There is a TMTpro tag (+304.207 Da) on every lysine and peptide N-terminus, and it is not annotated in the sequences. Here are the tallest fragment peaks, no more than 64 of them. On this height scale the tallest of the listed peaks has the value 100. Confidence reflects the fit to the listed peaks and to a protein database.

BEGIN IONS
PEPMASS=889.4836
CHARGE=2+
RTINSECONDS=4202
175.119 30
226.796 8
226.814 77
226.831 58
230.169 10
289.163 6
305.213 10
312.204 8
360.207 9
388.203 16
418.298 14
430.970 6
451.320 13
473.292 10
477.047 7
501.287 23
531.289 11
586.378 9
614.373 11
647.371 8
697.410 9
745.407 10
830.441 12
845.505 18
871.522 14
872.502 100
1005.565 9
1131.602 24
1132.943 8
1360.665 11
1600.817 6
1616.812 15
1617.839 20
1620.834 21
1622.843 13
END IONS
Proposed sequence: LNDTSIGIELENR
How sure: 99%
Mods: only the fixed ones
Mass error: -0.9 ppm
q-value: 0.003
Stretches of unproven order: N2-D3, T4-I6, I8-E9, L10-E11
Fragment annotation: y1 (175.119), y2 (289.163), y4 (531.289), y7 (830.441), y10 (1131.602), y12 (1360.665), b1 (418.298), b3 (647.371), b7 (1005.565), cleaved tag (305.213)

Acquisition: Enzyme used for proteolysis: trypsin. Acquisition was done on Orbitrap Fusion Lumos.